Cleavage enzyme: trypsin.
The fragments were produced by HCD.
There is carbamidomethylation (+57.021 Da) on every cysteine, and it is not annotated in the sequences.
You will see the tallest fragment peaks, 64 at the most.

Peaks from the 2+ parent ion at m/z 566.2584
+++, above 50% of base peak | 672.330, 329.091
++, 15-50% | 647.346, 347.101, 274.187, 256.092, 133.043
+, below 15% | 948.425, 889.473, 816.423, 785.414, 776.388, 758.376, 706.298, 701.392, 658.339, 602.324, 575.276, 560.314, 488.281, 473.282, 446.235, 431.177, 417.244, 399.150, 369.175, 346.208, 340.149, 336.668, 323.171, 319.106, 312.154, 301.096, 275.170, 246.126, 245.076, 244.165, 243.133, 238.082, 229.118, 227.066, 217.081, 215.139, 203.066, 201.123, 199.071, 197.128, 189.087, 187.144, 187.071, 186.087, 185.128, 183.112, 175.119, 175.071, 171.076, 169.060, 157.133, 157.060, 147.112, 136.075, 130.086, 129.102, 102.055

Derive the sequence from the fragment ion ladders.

The uncharged mass of the precursor at m/z 566.2584 (2+) is 1130.502 Da.

y series, reading in from the C-terminus, initial value water plus a proton (19.018):
y1 175.119: +156.101 = R
y2 274.187: +99.068 = V
y4 446.235: +172.048 = a gap consistent with D + G
y5 575.276: +129.041 = E
y6 672.330: +97.054 = P
y7 785.414: +113.084 = L/I
Spacing between the final y ion and MH+: 346.10 = a gap consistent with C(+57.02) + W

For the b series, read from the N-terminus and start from a proton (1.007):
b ion 187.071: +186.064 = a gap consistent with W, or A + D, or E + G
b ion 347.101: +160.030 = C(+57.02)

These singly charged ions give only part of the sequence: <186.064>CLPE<172.048>VR. Each L may be isoleucine.

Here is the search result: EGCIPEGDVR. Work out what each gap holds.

Gap 186.064 -> EG (186.064)
Gap 172.048 -> GD (172.048)
Peptide mass: 1130.503 Da (calculated).

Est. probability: 99%
Peaks accounted for:
| m/z | ion |
|---|---|
| 175.12 | y1 |
| 274.19 | y2 |
| 446.24 | y4 |
| 575.28 | y5 |
| 672.33 | y6 |
| 336.67 | y6++ |
| 785.41 | y7 |
| 187.07 | b2 |
| 347.10 | b3 |
| 169.06 | b2-H2O |
| 329.09 | b3-H2O |
| 102.06 | a1 |
| 319.11 | a3 |
| 399.15 | internal PEGD |
| 133.04 | imm C(cam) |